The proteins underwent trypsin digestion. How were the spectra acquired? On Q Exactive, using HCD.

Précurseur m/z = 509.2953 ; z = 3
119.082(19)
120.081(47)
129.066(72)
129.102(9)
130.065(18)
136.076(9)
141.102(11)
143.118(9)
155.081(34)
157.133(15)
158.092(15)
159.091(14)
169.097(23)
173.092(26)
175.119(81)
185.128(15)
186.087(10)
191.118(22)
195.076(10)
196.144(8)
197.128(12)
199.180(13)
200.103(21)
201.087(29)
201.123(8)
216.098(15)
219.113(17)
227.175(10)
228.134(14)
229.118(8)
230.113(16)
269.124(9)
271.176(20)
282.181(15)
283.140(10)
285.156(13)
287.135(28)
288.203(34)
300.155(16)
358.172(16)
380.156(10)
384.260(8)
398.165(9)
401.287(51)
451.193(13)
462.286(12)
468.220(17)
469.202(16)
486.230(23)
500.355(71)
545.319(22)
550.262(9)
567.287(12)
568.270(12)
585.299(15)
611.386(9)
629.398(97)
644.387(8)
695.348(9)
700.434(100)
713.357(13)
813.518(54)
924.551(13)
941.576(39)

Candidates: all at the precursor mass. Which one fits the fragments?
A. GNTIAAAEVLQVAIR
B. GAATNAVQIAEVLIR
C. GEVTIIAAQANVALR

B

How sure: almost certain
Fragment matches:
| m/z | ion |
|---|---|
| 700.43 | y6 |
| 629.40 | y5 |
| 175.12 | y1 |
| 129.07 | b2 |
| 500.36 | y4 |
| 813.52 | y7 |
| 401.29 | y3 |
| 941.58 | y8 |
| 288.20 | y2 |
| 155.08 | int AT-H2O |
| 201.09 | int AE |
| 287.14 | int ATN |
| 173.09 | int AT |
| 486.23 | b6 |
| 200.10 | b3 |
| 271.18 | y2-NH3 |
| 468.22 | b6-H2O |
| 469.20 | b6-NH3 |
| 358.17 | int AATN |
| 300.16 | int AEV |
| 158.09 | y1-NH3 |
| 216.10 | int TN |
| 185.13 | int IA |
| 157.13 | int IA-CO |
| 585.30 | b7 |
| 228.13 | int VQ |
| 713.36 | b8 |
| 924.55 | y8-NH3 |
| 199.18 | int LI-CO |
| 285.16 | int NAV |
| 567.29 | b7-H2O |
| 462.29 | y8-H2O++ |
| 568.27 | b7-NH3 |
| 186.09 | int NA |
| 227.18 | int LI |
| 283.14 | b4-H2O |
| 398.17 | b5-NH3 |
| 695.35 | b8-H2O |
| 611.39 | y5-H2O |
| 269.12 | int ATN-H2O |
| 384.26 | y3-NH3 |
| 229.12 | int EV |
| 201.12 | int EV-CO |